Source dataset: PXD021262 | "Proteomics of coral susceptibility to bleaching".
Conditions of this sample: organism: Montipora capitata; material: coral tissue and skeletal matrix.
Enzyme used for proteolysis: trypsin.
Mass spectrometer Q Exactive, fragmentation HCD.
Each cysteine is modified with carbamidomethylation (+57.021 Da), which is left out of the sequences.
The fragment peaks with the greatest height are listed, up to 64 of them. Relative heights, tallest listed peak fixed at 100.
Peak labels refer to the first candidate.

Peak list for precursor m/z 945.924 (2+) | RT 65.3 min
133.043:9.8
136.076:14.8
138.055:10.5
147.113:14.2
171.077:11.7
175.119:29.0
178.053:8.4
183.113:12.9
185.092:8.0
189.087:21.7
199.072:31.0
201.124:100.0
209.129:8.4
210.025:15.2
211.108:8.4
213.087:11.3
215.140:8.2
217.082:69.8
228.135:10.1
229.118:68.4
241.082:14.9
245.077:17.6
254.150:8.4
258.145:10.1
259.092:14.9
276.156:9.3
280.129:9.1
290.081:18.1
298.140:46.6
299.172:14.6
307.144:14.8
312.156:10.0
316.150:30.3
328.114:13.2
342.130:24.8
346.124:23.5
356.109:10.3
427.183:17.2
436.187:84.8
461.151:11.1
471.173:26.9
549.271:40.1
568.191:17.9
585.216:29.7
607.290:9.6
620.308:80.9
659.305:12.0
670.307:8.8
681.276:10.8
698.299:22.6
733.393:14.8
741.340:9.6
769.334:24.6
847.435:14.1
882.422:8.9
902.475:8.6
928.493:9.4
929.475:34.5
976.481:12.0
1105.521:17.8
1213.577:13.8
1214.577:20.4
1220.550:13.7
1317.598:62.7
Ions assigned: 147.113: y1+, 276.156: y2+, 436.187: y3+, 549.271: y4+, 620.308: y5+, 733.393: y6+, 847.435: y7+, 976.481: y8+, 1105.521: y9+, 1220.550: y10+, 1317.598: y11+, 659.305: y11++, 229.118: b2+, 316.150: b3+, 258.145: y2-H2O+, 211.108: b2-H2O+, 298.140: b3-H2O+, 427.183: b4-H2O+, 201.124: a2+, 185.092: internal-PD-CO, 189.087: internal-SE-CO, 199.072: internal-SE-H2O, 213.087: internal-PD, 217.082: internal-SE, 228.135: internal-NI, 241.082: internal-EE-H2O, 245.077: internal-DE, 259.092: internal-EE, 290.081: internal-CE, 299.172: internal-NIA, 328.114: internal-SEE-H2O, 342.130: internal-EPD, 346.124: internal-SEE, 471.173: internal-EEPD, 585.216: internal-PDEEN, 698.299: internal-PDEENI, 133.043: Imm-C(cam)
Putative peptide: DLSEEPDEENIAICEK - 0.99
Formula: C77H123N19O34S
Explained intensity: 74%
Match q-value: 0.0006
Specificity: one end was not made by the enzyme
Residues whose order the peaks leave open: D1-L2